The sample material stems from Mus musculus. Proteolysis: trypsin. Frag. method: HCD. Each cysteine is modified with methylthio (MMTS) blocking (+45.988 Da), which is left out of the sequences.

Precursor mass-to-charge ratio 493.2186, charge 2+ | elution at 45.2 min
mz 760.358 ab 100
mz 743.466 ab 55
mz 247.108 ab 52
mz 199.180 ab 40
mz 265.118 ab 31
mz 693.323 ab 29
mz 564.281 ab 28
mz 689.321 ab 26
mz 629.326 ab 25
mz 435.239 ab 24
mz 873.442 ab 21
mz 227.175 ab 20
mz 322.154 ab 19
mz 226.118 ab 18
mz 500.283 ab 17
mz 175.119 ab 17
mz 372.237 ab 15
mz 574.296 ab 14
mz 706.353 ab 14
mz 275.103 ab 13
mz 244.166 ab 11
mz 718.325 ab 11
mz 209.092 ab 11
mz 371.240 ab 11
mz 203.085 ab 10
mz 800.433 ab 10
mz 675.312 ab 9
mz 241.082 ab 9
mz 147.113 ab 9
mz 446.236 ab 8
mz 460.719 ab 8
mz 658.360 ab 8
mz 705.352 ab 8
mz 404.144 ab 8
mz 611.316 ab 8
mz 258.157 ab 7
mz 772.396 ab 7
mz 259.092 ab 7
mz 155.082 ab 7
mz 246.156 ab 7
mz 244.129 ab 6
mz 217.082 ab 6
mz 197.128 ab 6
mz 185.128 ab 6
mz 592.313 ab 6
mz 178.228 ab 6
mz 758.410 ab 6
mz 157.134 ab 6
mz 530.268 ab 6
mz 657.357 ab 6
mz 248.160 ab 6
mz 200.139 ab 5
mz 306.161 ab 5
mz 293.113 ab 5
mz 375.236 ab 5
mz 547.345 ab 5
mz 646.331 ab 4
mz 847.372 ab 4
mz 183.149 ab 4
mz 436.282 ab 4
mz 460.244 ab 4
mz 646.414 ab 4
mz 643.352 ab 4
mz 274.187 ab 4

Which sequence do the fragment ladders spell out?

The neutral mass calculated from the precursor m/z 493.2186 and charge 2+ is 984.423 Da.

Reading from the C-terminal end, the y series starts at water plus a proton (19.018):
y1 175.119: +156.101 = R
y2 322.154: +147.035 = M(+15.99)
y3 435.239: +113.085 = L/I
y4 564.281: +129.042 = E
y5 693.323: +129.042 = E
From the final y ion to the whole peptide (MH+): 292.11 = a gap (could be E + Y, in either order)

Combined: (292.11 Da)EELM(+15.99)R. These steps give only the mass of each gap. L stands for leucine or isoleucine, which have the same mass.

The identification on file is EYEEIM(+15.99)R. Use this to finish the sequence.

292.11: EY, 292.106 by calculation
Total: 984.422 Da calculated, 984.423 Da from the precursor.

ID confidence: 0.99
Explained peaks: 265.12 is a2, 693.32 is y5, 564.28 is y4, 629.33 is y5-64, 435.24 is y3, 322.15 is y2, 500.28 is y4-64, 175.12 is y1, 275.10 is b2-18, 371.24 is y3-64, 675.31 is y5-18, 404.14 is b3-18, 258.16 is y2-64, 293.11 is b2
Likely interfering peptide: LLADQAEAR [z=2] - 227.18 is b2, 246.16 is y2, 446.24 is y4, 574.30 is y5, 689.32 is y6, 760.36 is y7, 873.44 is y8